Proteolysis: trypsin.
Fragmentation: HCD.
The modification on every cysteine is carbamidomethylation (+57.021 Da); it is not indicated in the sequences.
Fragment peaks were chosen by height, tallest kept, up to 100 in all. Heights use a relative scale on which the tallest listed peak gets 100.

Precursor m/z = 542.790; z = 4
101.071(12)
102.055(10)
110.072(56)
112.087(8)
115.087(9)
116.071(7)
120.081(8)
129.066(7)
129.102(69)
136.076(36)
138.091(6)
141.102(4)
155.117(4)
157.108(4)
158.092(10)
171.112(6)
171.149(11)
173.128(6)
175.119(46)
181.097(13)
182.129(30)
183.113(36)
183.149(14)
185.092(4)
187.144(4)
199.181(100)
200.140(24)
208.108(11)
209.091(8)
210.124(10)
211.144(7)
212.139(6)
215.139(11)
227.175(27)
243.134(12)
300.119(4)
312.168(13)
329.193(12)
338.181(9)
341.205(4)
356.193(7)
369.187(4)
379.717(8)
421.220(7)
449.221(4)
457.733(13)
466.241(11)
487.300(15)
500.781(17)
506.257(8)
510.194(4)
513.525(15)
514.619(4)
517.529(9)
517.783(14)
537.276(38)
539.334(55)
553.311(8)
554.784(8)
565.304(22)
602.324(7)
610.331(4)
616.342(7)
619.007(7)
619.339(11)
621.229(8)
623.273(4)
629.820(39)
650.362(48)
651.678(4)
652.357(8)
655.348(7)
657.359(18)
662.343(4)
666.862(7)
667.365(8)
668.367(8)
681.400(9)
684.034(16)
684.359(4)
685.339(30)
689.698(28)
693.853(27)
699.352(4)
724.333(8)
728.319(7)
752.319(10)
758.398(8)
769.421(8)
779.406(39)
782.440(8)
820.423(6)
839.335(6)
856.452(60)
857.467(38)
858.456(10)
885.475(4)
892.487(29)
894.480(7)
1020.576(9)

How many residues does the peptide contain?
It has 18 residues.

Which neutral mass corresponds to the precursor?
(m/z − 1.00728) × 4 = 2167.131 Da.

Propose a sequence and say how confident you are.
TPDRLAKQEELERDLAQR (99%)

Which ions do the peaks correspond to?
101.071,immonium Q
102.055,immonium E
112.087,immonium R-NH3
157.108,y1-H2O
158.092,y1-NH3
171.112,a2
175.119,y1
181.097,b2-H2O
369.187,internal PDR
379.717,y6 2+
487.300,y4
500.781,y8 2+
517.529,y17 4+
517.783,y17 4+ isotope
553.311,internal PDRLA
565.304,y9 2+
602.324,y5
619.007,y15 3+
619.339,y15 3+ isotope
629.820,y10 2+
657.359,y16 3+
681.400,internal PDRLAK
685.339,y11-NH3 2+
689.698,y17 3+
693.853,y11 2+
782.440,b7
892.487,b8-H2O
Further peaks fit a co-eluting peptide: QVAGTM[Oxidation]KLELAQYR (3+), giving y2 338.181, b4 356.193, y3 466.241, y4 537.276, y5 650.362, y6 779.406